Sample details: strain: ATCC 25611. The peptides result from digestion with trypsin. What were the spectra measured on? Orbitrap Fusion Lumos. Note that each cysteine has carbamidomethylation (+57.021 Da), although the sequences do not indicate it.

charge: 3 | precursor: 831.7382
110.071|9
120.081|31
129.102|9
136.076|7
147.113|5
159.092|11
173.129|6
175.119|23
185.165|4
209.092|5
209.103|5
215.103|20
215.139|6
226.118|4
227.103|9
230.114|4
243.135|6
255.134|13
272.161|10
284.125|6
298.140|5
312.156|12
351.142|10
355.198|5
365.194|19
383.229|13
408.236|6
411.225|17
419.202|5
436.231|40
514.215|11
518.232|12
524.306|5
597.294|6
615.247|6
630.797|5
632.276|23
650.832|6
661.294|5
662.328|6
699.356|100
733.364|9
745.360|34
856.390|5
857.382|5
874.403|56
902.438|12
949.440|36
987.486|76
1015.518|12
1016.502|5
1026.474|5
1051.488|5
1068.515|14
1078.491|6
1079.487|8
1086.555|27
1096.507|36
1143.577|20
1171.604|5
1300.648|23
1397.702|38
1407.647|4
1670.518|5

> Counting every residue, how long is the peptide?
Number of residues: 22.

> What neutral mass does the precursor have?
First m/z − 1.00728, then × 3: 2492.193 Da.

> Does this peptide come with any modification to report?
None.

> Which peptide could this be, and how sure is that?
- LNHAPEVTDFPEGVIELNNNDR	0.99

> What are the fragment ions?
y8 at 987.486 | y7 at 874.403 | b4 at 436.231 | y6 at 745.360 | imm(F) at 120.081 | y9 at 1086.555 | y5 at 632.276 | y1 at 175.119 | y10 at 1143.577 | b3 at 365.194 | y4 at 518.232 | int PE at 227.103 | imm(H) at 110.071 | a4 at 408.236 | b6 at 662.328 | y5-NH3 at 615.247 | int PEG at 284.125 | int IE-CO at 215.139 | int IE at 243.135 | b4-NH3 at 419.202 | y7-NH3 at 857.382 | int APE at 298.140 | int PE-H2O at 209.092 | int HA at 209.103 | y7-H2O at 856.390 | b13 at 1407.647

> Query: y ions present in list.
y1, y4, y5, y6, y7, y8, y9 and y10.

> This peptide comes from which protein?
Putative subtilas-like serine protease (PIOMA14_I_1838, A0A0T7AN02), residues 650 to 671.

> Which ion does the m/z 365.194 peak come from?
m/z 365.194 is due to b3, that is, the first 3 residues (LNH), charge 1+.

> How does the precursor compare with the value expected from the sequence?
With a calculated m/z of 831.7383, the error comes to -0.2 ppm.